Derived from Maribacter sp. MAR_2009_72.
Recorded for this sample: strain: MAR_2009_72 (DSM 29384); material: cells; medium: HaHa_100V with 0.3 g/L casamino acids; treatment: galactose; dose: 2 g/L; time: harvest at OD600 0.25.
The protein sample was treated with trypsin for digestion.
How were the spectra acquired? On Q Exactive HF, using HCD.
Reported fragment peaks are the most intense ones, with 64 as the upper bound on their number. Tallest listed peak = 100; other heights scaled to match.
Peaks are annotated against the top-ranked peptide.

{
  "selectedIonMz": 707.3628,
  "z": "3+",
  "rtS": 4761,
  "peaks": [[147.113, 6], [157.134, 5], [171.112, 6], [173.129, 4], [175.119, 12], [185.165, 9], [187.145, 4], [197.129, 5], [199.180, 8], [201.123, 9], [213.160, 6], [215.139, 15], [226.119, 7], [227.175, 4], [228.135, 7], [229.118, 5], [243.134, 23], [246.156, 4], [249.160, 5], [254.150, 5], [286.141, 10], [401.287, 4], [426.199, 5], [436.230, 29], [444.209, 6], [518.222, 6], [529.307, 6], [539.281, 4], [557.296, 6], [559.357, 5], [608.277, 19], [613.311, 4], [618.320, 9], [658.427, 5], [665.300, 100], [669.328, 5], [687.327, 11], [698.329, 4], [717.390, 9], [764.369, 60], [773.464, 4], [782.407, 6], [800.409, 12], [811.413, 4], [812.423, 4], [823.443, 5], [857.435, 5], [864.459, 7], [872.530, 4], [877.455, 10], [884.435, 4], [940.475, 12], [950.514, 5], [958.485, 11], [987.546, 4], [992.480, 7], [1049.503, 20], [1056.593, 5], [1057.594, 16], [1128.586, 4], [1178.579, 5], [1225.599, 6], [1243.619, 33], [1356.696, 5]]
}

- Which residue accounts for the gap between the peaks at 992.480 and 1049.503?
  The gap comes to 57.023. The residue that fits is glycine (G), residue mass 57.021.

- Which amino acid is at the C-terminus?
  Residue: phenylalanine (F).

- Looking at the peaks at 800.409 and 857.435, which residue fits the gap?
  They sit 57.026 apart, and that matches glycine (G) (residue mass 57.021).

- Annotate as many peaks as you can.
  * 436.230 = y3
* 608.277 = y5
* 665.300 = y6
* 764.369 = y7
* 877.455 = y8
* 992.480 = y9
* 1049.503 = y10
* 687.327 = b7
* 800.409 = b8
* 857.435 = b9
* 958.485 = b10
* 1128.586 = b12
* 1243.619 = b13
* 1356.696 = b14
* 226.119 = b2-H2O
* 669.328 = b7-H2O
* 782.407 = b8-H2O
* 940.475 = b10-H2O
* 1225.599 = b13-H2O
* 613.311 = b13-H2O++
* 171.112 = internal-LG
* 173.129 = internal-SI-CO
* 185.165 = internal-IV-CO
* 187.145 = internal-TL-CO
* 197.129 = internal-TL-H2O
* 199.180 = internal-IL-CO
* 201.123 = internal-SI
* 213.160 = internal-IV
* 215.139 = internal-TL
* 227.175 = internal-IL
* 229.118 = internal-DI
* 286.141 = internal-LGD

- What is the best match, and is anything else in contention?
  - DKGEGSILGTLGDIVGGDNRF (very likely)